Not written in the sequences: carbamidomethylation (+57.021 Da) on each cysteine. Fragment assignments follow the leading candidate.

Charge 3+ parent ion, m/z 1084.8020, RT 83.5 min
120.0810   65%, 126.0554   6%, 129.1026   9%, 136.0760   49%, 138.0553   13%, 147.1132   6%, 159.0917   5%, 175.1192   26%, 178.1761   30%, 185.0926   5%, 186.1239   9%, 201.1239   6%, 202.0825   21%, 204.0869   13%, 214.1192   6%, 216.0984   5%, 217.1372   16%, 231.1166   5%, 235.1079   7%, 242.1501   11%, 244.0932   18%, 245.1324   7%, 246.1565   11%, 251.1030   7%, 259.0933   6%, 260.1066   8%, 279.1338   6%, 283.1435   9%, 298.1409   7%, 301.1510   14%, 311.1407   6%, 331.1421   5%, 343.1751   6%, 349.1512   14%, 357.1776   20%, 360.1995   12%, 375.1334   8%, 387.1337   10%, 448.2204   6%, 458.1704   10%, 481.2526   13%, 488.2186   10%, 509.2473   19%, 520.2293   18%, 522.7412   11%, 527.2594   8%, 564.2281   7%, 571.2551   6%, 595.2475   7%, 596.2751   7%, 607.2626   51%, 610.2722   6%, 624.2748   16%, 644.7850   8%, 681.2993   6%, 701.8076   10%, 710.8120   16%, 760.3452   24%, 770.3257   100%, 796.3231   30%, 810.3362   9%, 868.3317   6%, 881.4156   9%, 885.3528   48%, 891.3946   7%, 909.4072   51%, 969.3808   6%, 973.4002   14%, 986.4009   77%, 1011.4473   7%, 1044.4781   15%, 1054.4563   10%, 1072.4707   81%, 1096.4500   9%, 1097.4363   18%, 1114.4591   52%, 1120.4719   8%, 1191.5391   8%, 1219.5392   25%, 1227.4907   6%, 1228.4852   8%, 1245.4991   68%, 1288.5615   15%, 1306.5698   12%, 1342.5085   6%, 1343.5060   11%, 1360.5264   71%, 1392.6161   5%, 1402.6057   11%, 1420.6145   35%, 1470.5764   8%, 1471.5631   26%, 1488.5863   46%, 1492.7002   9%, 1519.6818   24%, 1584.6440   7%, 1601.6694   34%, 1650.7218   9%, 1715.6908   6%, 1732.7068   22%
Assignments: y1 (175.1192); y2 (246.1565); y3 (360.1995); y4 (520.2293); y5 (607.2626); y6 (770.3257); y7 (885.3528); y8 (986.4009); y9 (1114.4591); y10 (1245.4991); y11 (1360.5264); y12 (1488.5863); y13 (1601.6694); y14 (1732.7068); b5 (509.2473); b6 (624.2748); b7 (681.2993); b8 (796.3231); b9 (909.4072); b10 (1072.4707); b11 (1219.5392); b11^2+ (610.2722); b12 (1306.5698); b13 (1420.6145); b13^2+ (710.8120); b14 (1519.6818); b14^2+ (760.3452); b15 (1650.7218); y3-NH3 (343.1751); y7-NH3 (868.3317); y8-NH3 (969.3808); y9-H2O (1096.4500); y9-NH3 (1097.4363); y10-H2O (1227.4907); y11-H2O (1342.5085); y11-NH3 (1343.5060); y12-H2O (1470.5764); y12-NH3 (1471.5631); y13-NH3 (1584.6440); y14-NH3 (1715.6908); b3-NH3 (298.1409); b9-H2O (891.3946); b10-H2O (1054.4563); b12-H2O (1288.5615); b12-H2O^2+ (644.7850); b13-H2O (1402.6057); b13-H2O^2+ (701.8076); a5 (481.2526); a6 (596.2751); a9 (881.4156); a10 (1044.4781); a11 (1191.5391); a13 (1392.6161); internal NV-CO (186.1239); internal SN (202.0825); internal NV (214.1192); internal SQ (216.0984); internal ML-CO (217.1372); internal VM (231.1166); internal FS (235.1079); internal LQ (242.1501); internal QD (244.0932); internal ML (245.1324); internal YS (251.1030); internal MQ (260.1066); internal YF-CO (283.1435); internal SNV (301.1510); internal YF (311.1407); internal FSN-H2O (331.1421); internal FSN (349.1512); internal LQD (357.1776); internal QDM (375.1334); internal FSNV (448.2204); internal MLQD (488.2186); imm. F (120.0810); imm. Y (136.0760); y10-H2O M+1 (1228.4852)
Plausible peptides:
* VSQGHN[Deamidated]GDLYFSNVMLQDMQTDYSCNAR via the M+1 peak (90%)
Matched intensity: 88%; Bonds covered: 23 of 27; Observed mass: 3251.384 Da (M+1 peak); Residues whose order the peaks leave open: V1-H5

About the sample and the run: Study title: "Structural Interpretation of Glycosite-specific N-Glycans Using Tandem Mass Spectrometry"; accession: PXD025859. Sample details: organism: Mus musculus; material: brain; treatment: hexosaminidase. For digestion, trypsin was used. Which instrument and fragmentation? Orbitrap Fusion Lumos and HCD.